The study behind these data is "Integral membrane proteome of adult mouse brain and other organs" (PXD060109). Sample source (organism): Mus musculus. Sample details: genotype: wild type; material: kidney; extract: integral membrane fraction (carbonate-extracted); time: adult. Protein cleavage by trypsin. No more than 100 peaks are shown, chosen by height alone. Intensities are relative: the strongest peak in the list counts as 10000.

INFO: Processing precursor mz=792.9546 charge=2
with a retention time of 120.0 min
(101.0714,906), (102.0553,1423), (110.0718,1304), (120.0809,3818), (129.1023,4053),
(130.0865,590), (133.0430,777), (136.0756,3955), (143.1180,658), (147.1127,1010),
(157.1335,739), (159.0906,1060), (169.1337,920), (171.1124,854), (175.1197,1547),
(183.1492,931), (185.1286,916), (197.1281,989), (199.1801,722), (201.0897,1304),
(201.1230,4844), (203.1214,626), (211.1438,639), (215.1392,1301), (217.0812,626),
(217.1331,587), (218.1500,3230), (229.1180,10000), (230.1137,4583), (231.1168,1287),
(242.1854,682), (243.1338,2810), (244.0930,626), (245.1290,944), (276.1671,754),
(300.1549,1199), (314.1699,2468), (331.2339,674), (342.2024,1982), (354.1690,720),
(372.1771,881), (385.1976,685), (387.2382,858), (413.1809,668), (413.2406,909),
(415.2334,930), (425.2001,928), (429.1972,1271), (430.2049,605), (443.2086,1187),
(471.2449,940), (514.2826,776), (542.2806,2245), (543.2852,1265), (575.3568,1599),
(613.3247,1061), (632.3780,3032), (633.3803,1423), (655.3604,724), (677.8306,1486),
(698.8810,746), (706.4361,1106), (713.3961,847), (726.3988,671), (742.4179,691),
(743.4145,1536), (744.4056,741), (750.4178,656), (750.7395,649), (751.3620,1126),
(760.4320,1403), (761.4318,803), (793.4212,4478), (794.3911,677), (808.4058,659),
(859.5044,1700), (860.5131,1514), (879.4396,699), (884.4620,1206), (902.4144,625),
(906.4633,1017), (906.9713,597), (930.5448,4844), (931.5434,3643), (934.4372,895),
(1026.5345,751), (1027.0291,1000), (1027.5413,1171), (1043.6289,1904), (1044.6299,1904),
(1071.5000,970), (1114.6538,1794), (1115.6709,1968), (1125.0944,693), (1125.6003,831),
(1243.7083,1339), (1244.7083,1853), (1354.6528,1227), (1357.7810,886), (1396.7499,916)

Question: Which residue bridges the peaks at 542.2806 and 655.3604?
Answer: The separation is 113.0798, consistent with leucine or isoleucine (L/I) at residue mass 113.0841.

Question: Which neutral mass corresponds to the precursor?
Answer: That works out to 1583.895 Da: (m/z − 1.00728) × 2.

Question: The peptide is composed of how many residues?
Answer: 15 amino acid residues.

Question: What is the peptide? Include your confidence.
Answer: VEIEAIAVQGPFIKA, very high

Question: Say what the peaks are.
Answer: 101.0714 immonium Q, 102.0553 immonium E, 120.0809 immonium F, 201.1230 a2, 218.1500 y2, 229.1180 b2, 314.1699 int(IEA), 331.2339 y3, 342.2024 b3, 354.1690 int(EIE-H2O), 372.1771 int(EIE), 415.2334 int(GPFI), 430.2049 int(QGPF), 471.2449 b4, 542.2806 b5, 543.2852 b5 13C, 575.3568 y5, 632.3780 y6, 633.3803 y6 13C, 655.3604 b6, 726.3988 b7, 743.4145 y14(2+), 760.4320 y7, 761.4318 y7 13C, 859.5044 y8, 860.5131 y8 13C, 930.5448 y9, 931.5434 y9 13C, 1043.6289 y10, 1044.6299 y10 13C, 1114.6538 y11, 1243.7083 y12, 1244.7083 y12 13C

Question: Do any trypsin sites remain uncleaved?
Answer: 1 in total, after K14.